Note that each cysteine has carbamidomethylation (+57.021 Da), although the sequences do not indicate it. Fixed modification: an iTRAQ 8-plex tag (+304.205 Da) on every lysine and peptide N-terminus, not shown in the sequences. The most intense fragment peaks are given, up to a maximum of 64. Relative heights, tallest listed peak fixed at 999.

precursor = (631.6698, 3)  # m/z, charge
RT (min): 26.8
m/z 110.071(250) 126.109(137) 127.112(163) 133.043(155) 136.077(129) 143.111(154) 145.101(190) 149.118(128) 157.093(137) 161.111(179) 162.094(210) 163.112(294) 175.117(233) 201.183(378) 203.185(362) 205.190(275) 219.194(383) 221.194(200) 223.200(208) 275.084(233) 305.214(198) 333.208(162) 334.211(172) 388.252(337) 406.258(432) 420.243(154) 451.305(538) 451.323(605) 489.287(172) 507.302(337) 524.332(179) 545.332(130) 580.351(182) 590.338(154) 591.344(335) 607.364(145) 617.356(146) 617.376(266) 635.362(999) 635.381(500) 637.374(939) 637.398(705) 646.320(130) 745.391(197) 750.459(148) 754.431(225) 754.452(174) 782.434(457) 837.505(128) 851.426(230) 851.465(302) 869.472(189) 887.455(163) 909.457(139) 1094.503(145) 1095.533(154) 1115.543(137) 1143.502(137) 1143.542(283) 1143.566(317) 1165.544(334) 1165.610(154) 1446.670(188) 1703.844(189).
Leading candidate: TTQFSCNLGEK
Conf.: confident
Modifications: only the fixed ones
Molecular formula: C67[13C]14H133N21[15N]2O26S
Bond coverage: 9 of 10
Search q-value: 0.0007
Stretches of unproven order: C6-N7
Assignments:
| m/z | ion |
|---|---|
| 451.323 | y1 |
| 580.351 | y2 |
| 637.374 | y3 |
| 750.459 | y4 |
| 406.258 | b1 |
| 507.302 | b2 |
| 635.362 | b3 |
| 782.434 | b4 |
| 869.472 | b5 |
| 1143.542 | b7 |
| 489.287 | b2-H2O |
| 617.356 | b3-H2O |
| 851.465 | b5-H2O |
| 607.364 | a3 |
| 754.431 | a4 |
| 1115.543 | a7 |
| 133.043 | imm. C(cam) |
| 305.214 | tag ion |

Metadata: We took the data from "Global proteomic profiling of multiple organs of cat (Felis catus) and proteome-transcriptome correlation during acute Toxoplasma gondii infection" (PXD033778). Taxonomy: Felis catus. Sample details: time: 7 days post-infection. Enzyme: trypsin. Recorded on TripleTOF 5600.